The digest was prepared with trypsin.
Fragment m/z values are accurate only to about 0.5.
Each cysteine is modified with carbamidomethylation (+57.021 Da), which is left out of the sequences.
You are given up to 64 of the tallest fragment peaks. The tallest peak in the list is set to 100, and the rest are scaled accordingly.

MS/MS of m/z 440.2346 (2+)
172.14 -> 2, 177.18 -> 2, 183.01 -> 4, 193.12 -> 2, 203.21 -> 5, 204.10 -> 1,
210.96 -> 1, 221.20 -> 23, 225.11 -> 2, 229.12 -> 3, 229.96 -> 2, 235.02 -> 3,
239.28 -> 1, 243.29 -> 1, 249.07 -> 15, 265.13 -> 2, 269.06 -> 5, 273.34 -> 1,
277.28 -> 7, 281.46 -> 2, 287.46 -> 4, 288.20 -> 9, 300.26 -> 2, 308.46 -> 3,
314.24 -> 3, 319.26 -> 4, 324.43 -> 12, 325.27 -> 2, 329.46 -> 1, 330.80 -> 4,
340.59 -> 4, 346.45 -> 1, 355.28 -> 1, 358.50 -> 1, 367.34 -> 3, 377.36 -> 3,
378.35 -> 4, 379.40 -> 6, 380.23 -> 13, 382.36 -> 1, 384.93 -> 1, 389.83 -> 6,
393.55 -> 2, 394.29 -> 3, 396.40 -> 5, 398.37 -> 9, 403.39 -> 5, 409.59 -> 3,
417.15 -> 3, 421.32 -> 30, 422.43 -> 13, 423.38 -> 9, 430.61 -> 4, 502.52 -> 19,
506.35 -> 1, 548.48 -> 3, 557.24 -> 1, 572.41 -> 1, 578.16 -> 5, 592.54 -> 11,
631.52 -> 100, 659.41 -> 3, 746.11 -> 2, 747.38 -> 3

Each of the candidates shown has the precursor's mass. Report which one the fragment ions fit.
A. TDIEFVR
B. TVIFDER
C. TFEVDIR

C; TFEVDIR. Matching the b and y ions to the spectrum gives 2 for A, 3 for B and 8 for C.

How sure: highly likely
Peak labels: 221.20 [a2], 249.07 [b2], 288.20 [y2], 378.35 [b3], 403.39 [y3], 502.52 [y4], 592.54 [b5], 631.52 [y5]